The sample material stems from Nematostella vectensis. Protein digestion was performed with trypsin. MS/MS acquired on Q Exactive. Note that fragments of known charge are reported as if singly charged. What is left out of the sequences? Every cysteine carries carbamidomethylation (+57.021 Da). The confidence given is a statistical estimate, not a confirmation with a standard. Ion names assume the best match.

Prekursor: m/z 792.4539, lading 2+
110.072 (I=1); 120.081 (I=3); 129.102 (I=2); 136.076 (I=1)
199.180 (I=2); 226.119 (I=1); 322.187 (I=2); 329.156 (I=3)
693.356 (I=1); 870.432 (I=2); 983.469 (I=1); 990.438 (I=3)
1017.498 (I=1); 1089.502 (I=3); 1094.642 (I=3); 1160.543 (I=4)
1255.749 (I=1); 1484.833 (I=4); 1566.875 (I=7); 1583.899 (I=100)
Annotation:
mz,ion
120.081,imm. F
329.156,b3
1094.642,b11
1255.749,y12
1583.899,precursor
ID: RGDIVVAGIGRPQFV, uncertain, 60%
Observed mass: 1582.893 Da